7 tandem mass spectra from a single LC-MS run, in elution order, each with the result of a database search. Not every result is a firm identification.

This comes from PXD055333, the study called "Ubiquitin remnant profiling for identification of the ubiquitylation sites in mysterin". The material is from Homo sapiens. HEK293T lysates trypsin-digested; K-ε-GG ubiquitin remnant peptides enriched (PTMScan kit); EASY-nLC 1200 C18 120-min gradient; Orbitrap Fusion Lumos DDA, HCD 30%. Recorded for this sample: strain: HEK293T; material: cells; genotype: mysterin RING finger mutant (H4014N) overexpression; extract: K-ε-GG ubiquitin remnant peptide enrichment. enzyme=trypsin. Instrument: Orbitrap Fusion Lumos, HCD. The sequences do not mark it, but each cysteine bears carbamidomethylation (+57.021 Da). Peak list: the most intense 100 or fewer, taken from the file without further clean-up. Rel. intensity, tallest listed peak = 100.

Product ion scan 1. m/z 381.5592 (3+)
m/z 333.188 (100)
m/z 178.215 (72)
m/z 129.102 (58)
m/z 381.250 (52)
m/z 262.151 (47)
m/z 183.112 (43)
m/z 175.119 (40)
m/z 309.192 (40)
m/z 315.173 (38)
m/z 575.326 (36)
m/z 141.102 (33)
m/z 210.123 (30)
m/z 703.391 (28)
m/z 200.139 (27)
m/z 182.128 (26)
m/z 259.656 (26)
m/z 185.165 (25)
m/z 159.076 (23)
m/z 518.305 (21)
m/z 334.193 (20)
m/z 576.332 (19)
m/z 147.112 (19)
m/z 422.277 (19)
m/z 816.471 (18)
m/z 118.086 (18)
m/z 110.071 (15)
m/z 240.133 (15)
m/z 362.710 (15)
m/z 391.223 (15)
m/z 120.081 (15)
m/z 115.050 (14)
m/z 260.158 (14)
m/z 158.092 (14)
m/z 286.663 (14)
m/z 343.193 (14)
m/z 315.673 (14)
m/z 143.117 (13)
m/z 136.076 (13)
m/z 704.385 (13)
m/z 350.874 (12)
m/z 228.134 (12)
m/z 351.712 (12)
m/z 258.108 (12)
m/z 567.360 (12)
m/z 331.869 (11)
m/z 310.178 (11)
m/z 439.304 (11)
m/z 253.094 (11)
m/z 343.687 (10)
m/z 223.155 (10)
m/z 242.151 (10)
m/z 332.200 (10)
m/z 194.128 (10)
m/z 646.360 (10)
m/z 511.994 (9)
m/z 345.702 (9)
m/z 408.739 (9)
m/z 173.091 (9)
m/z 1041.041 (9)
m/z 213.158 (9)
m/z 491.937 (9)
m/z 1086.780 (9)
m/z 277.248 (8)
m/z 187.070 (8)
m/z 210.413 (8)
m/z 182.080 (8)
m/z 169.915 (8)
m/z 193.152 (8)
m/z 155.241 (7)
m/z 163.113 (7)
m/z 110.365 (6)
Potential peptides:
1. QVVLQK[GG]ASR - firm
Modifications: a diglycine remnant of ubiquitin on K6
Theoretical neutral mass: 1141.6568 Da
Error: -0.9 ppm
Explained intensity: 36%
Taxon: Homo sapiens
Neutral mass: 1141.656 Da
Annotation: 158.092 y1-17 | 175.119 y1 | 200.139 a2 | 210.123 b2-18 | 228.134 b2 | 262.151 y2 | 309.192 b3-18 | 310.178 b3-17 | 333.188 y3 | 334.193 y3 iso1 | 343.193 y5-18^2 | 343.687 y5-17^2 | 408.739 y6^2 | 422.277 b4-18 | 575.326 y4 | 576.332 y4 iso1 | 703.391 y5 | 816.471 y6

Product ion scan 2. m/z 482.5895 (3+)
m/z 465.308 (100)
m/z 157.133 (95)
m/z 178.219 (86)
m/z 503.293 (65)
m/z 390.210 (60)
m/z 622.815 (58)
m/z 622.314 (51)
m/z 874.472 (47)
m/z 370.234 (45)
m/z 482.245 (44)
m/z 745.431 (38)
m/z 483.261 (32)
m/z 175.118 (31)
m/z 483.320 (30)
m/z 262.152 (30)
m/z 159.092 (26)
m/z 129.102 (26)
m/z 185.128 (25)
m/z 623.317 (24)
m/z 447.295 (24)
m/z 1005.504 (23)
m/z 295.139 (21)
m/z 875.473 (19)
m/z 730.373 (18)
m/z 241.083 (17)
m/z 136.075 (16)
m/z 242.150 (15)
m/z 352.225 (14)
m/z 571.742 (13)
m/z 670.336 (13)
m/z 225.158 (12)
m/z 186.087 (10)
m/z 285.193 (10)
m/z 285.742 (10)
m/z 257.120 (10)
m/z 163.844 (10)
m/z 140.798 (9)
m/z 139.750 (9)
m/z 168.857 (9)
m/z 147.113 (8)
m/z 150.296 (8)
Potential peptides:
1. ALQGAMEK[GG]LQSR - firm
Modifications: a diglycine remnant of ubiquitin on K8
Theoretical neutral mass: 1444.7456 Da
Error: +0.7 ppm
Explained intensity: 50%
Taxon: Homo sapiens
Neutral mass: 1444.747 Da
Annotation: 157.133 a2 | 175.118 y1 | 185.128 b2 | 186.087 internal QG | 242.150 internal LQ | 262.152 y2 | 285.193 a3 | 390.210 y3 | 503.293 y4 | 622.314 y10-18^2 | 622.815 y10-17^2 | 623.317 y10-17^2 iso1 | 745.431 y5 | 874.472 y6 | 875.473 y6 iso1 | 1005.504 y7

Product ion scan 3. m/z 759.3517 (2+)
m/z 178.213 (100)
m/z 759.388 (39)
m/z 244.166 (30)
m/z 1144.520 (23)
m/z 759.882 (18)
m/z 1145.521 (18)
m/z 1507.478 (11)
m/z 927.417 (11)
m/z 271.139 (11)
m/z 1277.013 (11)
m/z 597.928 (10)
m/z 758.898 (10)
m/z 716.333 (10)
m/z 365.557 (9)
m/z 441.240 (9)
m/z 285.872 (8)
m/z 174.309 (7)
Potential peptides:
1. MK[GG]GLEEPEMDPK - good
Modifications: a diglycine remnant of ubiquitin on K2
Theoretical neutral mass: 1516.6902 Da
Error: -0.9 ppm
Explained intensity: 24%
Taxon: Homo sapiens
Neutral mass: 1516.689 Da
Annotation: 244.166 y2 | 716.333 y6 | 1144.520 y10 | 1145.521 y10 iso1

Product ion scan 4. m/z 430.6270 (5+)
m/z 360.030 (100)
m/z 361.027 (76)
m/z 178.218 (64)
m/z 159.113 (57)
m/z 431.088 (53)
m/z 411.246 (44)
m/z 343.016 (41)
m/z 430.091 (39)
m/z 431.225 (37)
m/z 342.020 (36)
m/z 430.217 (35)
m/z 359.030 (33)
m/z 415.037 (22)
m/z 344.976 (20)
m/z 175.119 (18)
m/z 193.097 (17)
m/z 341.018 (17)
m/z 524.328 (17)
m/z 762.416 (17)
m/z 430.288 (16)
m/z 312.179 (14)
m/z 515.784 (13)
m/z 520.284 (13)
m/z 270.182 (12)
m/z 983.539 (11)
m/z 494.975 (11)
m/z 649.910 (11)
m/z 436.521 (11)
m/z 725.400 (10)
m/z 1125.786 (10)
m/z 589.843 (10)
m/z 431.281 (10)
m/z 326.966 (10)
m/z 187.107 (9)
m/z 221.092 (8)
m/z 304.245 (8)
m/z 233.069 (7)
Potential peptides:
1. IGYSFK[GG]KDEIENSIVHR - tentative
2. IGYSFKK[GG]DEIENSIVHR - tentative
The peaks do not settle the modification site.
Taxon: Homo sapiens
Neutral mass: 2148.099 Da
Annotation (first sequence): 175.119 y1 | 312.179 y2 | 411.246 y3 | 524.328 y4 | 725.400 y6

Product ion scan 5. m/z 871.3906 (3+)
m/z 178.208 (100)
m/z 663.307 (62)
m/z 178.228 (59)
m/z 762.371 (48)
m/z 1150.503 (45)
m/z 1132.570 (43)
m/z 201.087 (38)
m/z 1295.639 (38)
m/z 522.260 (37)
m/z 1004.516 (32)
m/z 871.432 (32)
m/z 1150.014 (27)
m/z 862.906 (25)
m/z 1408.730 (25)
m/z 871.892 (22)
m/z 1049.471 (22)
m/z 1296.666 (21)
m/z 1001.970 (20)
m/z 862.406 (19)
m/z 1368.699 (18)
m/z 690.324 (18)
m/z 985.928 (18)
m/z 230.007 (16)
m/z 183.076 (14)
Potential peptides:
1. EAISDEDEDEALYQK[GG]VSSEQGR - good
Modifications: a diglycine remnant of ubiquitin on K15
Theoretical neutral mass: 2611.1522 Da
Error: -0.8 ppm
Explained intensity: 46%
Taxon: Homo sapiens
Neutral mass: 2611.150 Da
Annotation: 183.076 b2-18 | 201.087 b2 | 663.307 y6 | 762.371 y7 | 862.406 y14^2 | 862.906 y14^2 iso1 | 1004.516 y8 | 1132.570 y9 | 1150.014 y19^2 | 1295.639 y10 | 1408.730 y11

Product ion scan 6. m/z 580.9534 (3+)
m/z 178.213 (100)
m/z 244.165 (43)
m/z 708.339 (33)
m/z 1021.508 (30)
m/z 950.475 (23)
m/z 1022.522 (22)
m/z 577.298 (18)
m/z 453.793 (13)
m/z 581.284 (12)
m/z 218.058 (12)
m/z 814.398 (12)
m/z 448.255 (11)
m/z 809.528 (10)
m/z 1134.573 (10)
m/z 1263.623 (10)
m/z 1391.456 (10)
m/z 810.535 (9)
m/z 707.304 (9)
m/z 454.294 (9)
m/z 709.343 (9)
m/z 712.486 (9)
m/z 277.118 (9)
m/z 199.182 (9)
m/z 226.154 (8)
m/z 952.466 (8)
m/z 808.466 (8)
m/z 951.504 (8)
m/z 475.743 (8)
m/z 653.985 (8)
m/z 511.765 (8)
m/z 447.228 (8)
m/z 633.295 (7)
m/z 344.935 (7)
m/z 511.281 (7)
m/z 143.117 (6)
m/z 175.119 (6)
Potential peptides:
1. LGCFEIAK[GG]MEGFPK - firm
Modifications: a diglycine remnant of ubiquitin on K8
Theoretical neutral mass: 1739.8375 Da
Error: +0.5 ppm
Explained intensity: 40%
Taxon: Homo sapiens
Neutral mass: 1739.838 Da
Annotation: 143.117 a2 | 218.058 internal GC | 226.154 y2-18 | 244.165 y2 | 277.118 internal FE | 448.255 y4 | 475.743 y7^2 | 577.298 y5 | 708.339 y6 | 709.343 y6 iso1 | 950.475 y7 | 1021.508 y8

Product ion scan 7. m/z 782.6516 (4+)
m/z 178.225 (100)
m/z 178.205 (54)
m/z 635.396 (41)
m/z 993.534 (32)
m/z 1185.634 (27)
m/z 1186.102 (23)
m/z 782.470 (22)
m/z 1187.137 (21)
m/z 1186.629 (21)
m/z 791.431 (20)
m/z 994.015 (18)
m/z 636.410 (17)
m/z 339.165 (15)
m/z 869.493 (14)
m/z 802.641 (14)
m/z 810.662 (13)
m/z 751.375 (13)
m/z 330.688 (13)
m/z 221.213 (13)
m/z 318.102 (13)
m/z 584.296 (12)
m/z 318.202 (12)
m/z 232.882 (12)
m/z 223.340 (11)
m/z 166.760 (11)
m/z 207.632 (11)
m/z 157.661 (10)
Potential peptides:
1. EVQQSWPSTVFTTLHSMWLSFPLIHR - tentative
Neutral mass: 3126.577 Da
Annotation: 318.202 y5^2 | 339.165 b3-18 | 635.396 y5 | 869.493 y7 | 993.534 y16^2 | 1185.634 y20^2